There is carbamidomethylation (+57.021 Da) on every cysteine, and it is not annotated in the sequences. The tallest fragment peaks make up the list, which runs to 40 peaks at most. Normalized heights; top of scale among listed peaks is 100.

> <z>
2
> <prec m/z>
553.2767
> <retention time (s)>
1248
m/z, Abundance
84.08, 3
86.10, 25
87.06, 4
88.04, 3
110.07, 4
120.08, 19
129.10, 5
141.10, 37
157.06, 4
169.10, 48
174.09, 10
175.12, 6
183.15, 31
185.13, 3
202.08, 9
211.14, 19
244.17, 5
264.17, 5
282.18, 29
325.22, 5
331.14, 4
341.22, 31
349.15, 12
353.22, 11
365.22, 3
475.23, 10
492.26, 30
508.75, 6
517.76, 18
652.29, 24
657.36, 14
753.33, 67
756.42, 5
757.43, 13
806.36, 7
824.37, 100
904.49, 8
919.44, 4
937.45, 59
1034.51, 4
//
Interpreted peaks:
175.12,y1 +R
492.26,y4 +PGY
652.29,y5 +C
753.33,y6 +T
824.37,y7 +A
937.45,y8 +L
1034.51,y9 +P
517.76,y9^2+
169.10,b2 +AP
282.18,b3 +L
353.22,b4 +A
475.23,y4-NH3
806.36,y7-H2O
919.44,y8-H2O
508.75,y9-H2O^2+
264.17,b3-H2O
141.10,a2
325.22,a4
183.15,internal PL-CO
185.13,internal LA
211.14,internal PL
86.10,imm(L/I)
Putative IDs: {"APLATCPGYR": 0.99}
Elemental formula: C48H76N14O14S | Calculated mass: 1104.5386 Da | Bonds covered: 7 of 9 | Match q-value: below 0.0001 | Source protein: alpha-glucosidase (SMACR_08660, A0A8S8ZKC9) | Protein's organism: Sordaria macrospora | Neutral mass: 1104.539 Da | Specificity: one end was not made by the enzyme

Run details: Source species: Sordaria macrospora. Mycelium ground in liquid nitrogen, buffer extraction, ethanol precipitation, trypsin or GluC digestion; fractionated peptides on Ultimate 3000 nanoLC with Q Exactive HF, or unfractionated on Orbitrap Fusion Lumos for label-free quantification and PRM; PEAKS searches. Sample details: strain: R19027 (wild type); genotype: wild type; genome: PRJNA391581; material: mycelium; time: 7 days; medium: BMM liquid medium; method: trypsin digestion, pH 8. Protein cleavage by trypsin.